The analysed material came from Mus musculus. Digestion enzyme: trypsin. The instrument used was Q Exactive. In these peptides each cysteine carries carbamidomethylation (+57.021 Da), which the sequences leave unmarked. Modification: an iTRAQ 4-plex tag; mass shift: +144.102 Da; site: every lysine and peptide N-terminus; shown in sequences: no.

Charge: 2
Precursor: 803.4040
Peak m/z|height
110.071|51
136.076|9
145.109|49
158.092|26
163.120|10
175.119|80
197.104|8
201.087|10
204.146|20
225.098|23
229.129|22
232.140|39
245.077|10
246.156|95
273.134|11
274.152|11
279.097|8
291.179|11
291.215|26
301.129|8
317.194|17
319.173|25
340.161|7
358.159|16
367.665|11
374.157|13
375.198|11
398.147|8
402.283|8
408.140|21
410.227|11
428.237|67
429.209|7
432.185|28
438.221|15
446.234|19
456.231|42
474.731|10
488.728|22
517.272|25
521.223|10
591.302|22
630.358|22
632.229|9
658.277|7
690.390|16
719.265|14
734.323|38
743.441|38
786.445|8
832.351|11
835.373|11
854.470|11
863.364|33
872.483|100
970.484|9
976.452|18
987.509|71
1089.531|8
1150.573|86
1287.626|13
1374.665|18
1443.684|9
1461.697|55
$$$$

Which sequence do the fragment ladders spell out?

Neutral mass 1604.793 Da (precursor m/z 803.4040, 2+).

y ladder as read from the C-terminus, with water plus a proton (19.018) as the base:
y1 175.119: +156.101 = R
y2 246.156: +71.037 = A
y3 375.198: +129.042 = E
y4 446.234: +71.036 = A
y5 517.272: +71.038 = A
y6 630.358: +113.086 = L/I
y7 743.441: +113.083 = L/I
y8 872.483: +129.042 = E
y9 987.509: +115.026 = D
y10 1150.573: +163.064 = Y
y11 1287.626: +137.053 = H
y12 1374.665: +87.039 = S
From the end of the y ladder to the whole peptide (MH+): 231.14 = S with the terminal +144.10

Here is the b series, read from the N-terminus and starting from a proton (1.007):
b1 232.140: +231.133 = S with the terminal +144.10
b2 319.173: +87.033 = S
b3 456.231: +137.058 = H
b5 734.323: +278.092 = a gap that could be D + Y, or F + M, or M + M(+15.99)
b6 863.364: +129.041 = E
b7 976.452: +113.088 = L/I
b8 1089.531: +113.079 = L/I

Calculated mass 1604.792 Da; matched peptide SSHYDELLAAEAR. The mass differences alone cannot distinguish L from I.

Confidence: 99%
Identified fragments:
m/z 872.483: y8
m/z 246.156: y2
m/z 1150.573: y10
m/z 175.119: y1
m/z 987.509: y9
m/z 428.237: a3
m/z 110.071: immonium H
m/z 145.109: tag ion
m/z 456.231: b3
m/z 232.140: b1
m/z 734.323: b5
m/z 743.441: y7
m/z 863.364: b6
m/z 432.185: b6++
m/z 158.092: y1-NH3
m/z 517.272: y5
m/z 319.173: b2
m/z 225.098: int(SH)
m/z 229.129: y2-NH3
m/z 630.358: y6
m/z 488.728: b7++
m/z 408.140: int(YDE)
m/z 204.146: a1
m/z 446.234: y4
m/z 1374.665: y12
m/z 976.452: b7
m/z 358.159: int(DEL)
m/z 438.221: b3-H2O
m/z 1287.626: y11
m/z 835.373: a6
m/z 291.179: a2
m/z 854.470: y8-H2O
m/z 375.198: y3
m/z 273.134: int(HY-CO)
m/z 245.077: int(DE)
m/z 201.087: int(AE)
m/z 521.223: int(YDEL)
m/z 136.076: immonium Y
m/z 970.484: y9-NH3
m/z 279.097: int(YD)
m/z 1089.531: b8
m/z 301.129: int(HY)
m/z 197.104: int(SH-CO)
m/z 429.209: y4-NH3